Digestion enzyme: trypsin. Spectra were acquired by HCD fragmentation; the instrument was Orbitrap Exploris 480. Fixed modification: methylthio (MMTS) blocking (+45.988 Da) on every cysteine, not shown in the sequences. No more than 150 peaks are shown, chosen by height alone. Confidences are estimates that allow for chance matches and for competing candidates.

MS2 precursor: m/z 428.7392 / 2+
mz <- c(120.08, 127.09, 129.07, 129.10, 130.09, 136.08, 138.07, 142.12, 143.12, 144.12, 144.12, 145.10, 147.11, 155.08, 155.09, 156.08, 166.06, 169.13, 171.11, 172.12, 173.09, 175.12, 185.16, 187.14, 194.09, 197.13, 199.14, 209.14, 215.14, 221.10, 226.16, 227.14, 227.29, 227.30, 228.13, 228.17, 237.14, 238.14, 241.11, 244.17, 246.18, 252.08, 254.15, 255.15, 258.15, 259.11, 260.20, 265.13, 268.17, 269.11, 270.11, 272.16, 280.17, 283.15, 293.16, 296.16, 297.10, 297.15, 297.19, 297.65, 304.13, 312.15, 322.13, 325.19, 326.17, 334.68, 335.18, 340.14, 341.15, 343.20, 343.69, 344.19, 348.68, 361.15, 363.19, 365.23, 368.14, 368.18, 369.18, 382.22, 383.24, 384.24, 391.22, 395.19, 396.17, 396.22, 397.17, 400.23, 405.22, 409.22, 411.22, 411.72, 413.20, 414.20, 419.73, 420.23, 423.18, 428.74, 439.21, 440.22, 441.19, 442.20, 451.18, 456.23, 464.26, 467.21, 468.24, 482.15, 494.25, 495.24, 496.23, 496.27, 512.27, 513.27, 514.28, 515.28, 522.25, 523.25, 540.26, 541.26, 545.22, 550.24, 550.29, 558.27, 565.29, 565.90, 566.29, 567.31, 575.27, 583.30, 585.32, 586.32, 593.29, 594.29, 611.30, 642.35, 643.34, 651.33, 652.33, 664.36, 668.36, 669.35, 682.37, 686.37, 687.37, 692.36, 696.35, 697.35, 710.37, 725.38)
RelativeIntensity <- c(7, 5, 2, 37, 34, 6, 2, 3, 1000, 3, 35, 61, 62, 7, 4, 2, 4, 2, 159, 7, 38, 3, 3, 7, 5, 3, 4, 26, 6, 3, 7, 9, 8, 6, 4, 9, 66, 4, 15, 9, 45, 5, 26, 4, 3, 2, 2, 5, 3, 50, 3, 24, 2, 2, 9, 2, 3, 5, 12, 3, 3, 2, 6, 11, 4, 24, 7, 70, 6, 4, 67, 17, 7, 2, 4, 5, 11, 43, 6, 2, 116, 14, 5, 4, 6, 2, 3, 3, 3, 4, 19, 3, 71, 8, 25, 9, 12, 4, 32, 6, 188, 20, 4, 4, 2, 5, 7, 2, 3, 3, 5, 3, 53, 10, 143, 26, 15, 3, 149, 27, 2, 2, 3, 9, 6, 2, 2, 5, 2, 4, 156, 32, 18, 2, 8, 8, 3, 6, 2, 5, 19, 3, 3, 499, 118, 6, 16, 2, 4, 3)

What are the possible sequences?
GITAMHVK (99%)

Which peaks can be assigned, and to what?
129.10 is y1-18 | 130.09 is y1-17 | 143.12 is a2 | 144.12 is a2 13C | 145.10 is internal TA-28 | 147.11 is y1 | 155.08 is internal TA-18 | 171.11 is b2 | 172.12 is b2 13C | 173.09 is internal TA | 187.14 is internal IT-28 | 197.13 is internal IT-18 | 209.14 is internal HV-28 | 215.14 is internal IT | 228.17 is y2-18 | 237.14 is internal HV | 238.14 is internal HV 13C | 241.11 is internal MH-28 | 244.17 is a3 | 246.18 is y2 | 254.15 is b3-18 | 269.11 is internal MH | 270.11 is internal MH 13C | 272.16 is b3 | 293.16 is y5^2 | 297.15 is b6-18^2 | 297.65 is b6-18^2 13C | 304.13 is internal TAM | 325.19 is b4-18 | 334.68 is y6-18^2 | 335.18 is y6-18^2 13C | 340.14 is internal AMH | 341.15 is internal AMH 13C | 343.20 is b4 | 343.69 is y6^2 | 344.19 is y6^2 13C | 365.23 is y3-18 | 368.18 is internal MHV | 369.18 is internal MHV 13C | 383.24 is y3 | 384.24 is y3 13C | 391.22 is y7-18^2 | 400.23 is y7^2 | 419.73 is p-18^2 | 420.23 is p-18^2 13C | 428.74 is p^2 | 439.21 is internal AMHV | 440.22 is internal AMHV 13C | 441.19 is internal TAMH | 442.20 is internal TAMH 13C | 456.23 is b5-18 | 496.27 is y4-18 | 514.28 is y4 | 515.28 is y4 13C | 583.30 is a6 | 585.32 is y5 | 586.32 is y5 13C | 593.29 is b6-18 | 594.29 is b6-18 13C | 611.30 is b6 | 668.36 is y6-18 | 669.35 is y6-18 13C | 682.37 is a7 | 686.37 is y6 | 687.37 is y6 13C | 692.36 is b7-18 | 710.37 is b7

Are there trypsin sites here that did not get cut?
It has none.

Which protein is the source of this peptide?
Small ribosomal subunit protein uS11z (RPS14A, Q9SIH0), residues 88 to 95 (other genes whose proteins hold it: 2).

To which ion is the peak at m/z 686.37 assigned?
m/z: 686.37 | Ion: y6 | Description: the last 6 residues (TAMHVK), charge 1+